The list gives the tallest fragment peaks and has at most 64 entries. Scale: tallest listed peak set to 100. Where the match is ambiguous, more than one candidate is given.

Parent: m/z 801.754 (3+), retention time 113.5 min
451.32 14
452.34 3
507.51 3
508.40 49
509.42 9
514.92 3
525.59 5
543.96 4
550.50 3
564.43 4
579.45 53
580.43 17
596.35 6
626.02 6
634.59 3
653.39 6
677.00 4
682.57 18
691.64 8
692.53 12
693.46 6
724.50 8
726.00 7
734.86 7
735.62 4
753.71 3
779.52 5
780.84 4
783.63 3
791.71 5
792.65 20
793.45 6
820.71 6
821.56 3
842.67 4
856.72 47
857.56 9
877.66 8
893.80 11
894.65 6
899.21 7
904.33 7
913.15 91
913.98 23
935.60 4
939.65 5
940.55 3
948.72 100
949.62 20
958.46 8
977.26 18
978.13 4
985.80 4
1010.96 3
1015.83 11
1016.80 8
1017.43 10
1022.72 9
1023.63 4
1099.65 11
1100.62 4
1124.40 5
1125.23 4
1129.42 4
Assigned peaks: 451.32 [y1], 508.40 [y2], 579.45 [y3], 692.53 [y4], 820.71 [y5], 935.60 [y6], 1022.72 [y7], 792.65 [b11 2+], 856.72 [b12 2+], 913.15 [b13 2+], 948.72 [b14 2+], 977.26 [b15 2+], 682.57 [b9-H2O 2+], 452.34 [y1 isotope], 509.42 [y2 isotope], 580.43 [y3 isotope], 693.46 [y4 isotope], 1023.63 [y7 isotope]
What it could be:
1. (+304.21)-EHYSSLC(+57.02)SLSDQLAGK(+304.21), probability 99%
Mods: a TMTpro tag on the N-terminus, carbamidomethylation on C7 and a TMTpro tag on K16; Elemental formula: C91[13C]14H169N23[15N]4O34S; Monoisotopic mass: 2402.2397 Da; Cleavages seen: 7 of 15; Observed mass: 2402.240 Da

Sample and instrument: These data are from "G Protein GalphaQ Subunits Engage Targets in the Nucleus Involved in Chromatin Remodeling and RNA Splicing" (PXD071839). Source organism: Homo sapiens. Sample details: strain: HEK293A; material: cells; extract: streptavidin pulldown of biotinylated proteins; multiplexed conditions: Galphaq(Q209L)-TurboID, Galphaq(wild type)-TurboID, TurboID-CaaX control. The proteins had been digested by trypsin. The mass spectrometer used was Orbitrap Fusion, with CID as the fragmentation method. Low-resolution MS/MS; allow 0.5 m/z on fragment masses.